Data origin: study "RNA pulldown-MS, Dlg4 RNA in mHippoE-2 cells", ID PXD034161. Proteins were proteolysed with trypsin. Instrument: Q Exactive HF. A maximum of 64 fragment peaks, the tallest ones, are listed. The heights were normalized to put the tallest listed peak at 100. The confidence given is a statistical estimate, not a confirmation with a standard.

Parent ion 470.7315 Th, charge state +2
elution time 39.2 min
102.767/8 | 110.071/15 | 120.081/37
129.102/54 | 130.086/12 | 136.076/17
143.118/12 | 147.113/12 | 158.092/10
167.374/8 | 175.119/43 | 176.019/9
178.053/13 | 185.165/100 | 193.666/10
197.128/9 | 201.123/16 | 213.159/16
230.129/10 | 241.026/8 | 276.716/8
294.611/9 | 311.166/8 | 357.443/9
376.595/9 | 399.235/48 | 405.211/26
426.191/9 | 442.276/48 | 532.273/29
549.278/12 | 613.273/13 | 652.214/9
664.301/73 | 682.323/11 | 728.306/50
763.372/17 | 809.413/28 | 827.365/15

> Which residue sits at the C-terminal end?
R, that is, arginine.

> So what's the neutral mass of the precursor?
By the relation M = (m/z − 1.00728) × 2, M is 939.448 Da.

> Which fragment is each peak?
120.081: F immonium; 158.092: y1-17; 175.119: y1; 185.165: a2; 213.159: b2; 532.273: b5; 549.278: y5-64; 613.273: y5; 664.301: y6-64; 728.306: y6; 763.372: y7-64; 827.365: y7

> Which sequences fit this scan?
IVDFGM(ox)SR [secure]

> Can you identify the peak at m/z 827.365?
m/z 827.365, ion y7, the last 7 residues (VDFGMSR), charge 1+.

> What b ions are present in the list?
b2 and b5.

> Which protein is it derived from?
Serine/threonine-protein kinase 17B (Stk17b, Q8BG48), residues 177 to 184.

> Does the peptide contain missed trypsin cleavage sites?
Zero.